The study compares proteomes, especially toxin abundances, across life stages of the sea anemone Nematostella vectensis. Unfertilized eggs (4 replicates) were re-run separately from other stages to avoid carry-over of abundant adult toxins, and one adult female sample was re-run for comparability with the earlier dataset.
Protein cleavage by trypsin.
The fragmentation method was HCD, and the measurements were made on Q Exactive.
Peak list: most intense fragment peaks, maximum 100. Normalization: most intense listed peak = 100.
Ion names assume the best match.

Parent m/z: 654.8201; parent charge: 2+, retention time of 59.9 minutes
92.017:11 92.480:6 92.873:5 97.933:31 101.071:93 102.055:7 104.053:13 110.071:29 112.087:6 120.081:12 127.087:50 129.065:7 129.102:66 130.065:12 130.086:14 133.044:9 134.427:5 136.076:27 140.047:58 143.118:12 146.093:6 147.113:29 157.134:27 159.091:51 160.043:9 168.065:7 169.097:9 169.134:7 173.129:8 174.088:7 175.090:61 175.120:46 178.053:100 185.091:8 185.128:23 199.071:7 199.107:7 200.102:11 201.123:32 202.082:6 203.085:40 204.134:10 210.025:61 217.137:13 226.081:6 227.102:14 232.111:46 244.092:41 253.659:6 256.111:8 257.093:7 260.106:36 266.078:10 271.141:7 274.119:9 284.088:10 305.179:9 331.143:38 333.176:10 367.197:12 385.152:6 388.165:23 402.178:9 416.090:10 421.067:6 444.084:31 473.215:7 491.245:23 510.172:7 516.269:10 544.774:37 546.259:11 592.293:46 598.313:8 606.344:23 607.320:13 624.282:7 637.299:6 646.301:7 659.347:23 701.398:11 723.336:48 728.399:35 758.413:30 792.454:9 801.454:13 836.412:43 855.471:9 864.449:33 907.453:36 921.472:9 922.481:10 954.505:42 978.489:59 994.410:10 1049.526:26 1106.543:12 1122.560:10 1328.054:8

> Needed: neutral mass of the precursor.
(m/z − 1.00728) × 2 = 1307.626 Da.

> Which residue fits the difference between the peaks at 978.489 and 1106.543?
They sit 128.054 apart, and that matches glutamine (Q) (residue mass 128.059).

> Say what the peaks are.
imm. Q at 101.071, imm. M at 104.053, y(1)-H2O at 129.102, y(1)-NH3 at 130.086, y(1) at 147.113, a(2) at 175.090, b(2) at 203.085, internal-QAA at 271.141, b(3) at 331.143, y(3) at 333.176, b(4)-NH3 at 385.152, b(4) at 402.178, b(5) at 473.215, y(5) at 491.245, y(11)-H2O^2 at 544.774, y(6) at 592.293, parent-NH3^2 at 646.301, y(7) at 723.336, y(8) at 836.412, y(9) at 907.453, y(10) at 978.489, y(11) at 1106.543

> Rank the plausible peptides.
- AMQAALMTSAADK (confidence 99%)

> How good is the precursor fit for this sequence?
The error is +3.3 ppm relative to the theoretical m/z of 654.8180.

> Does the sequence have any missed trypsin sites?
Missed sites: 0.

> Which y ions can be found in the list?
y1, y3, y5, y6, y7, y8, y9, y10 and y11.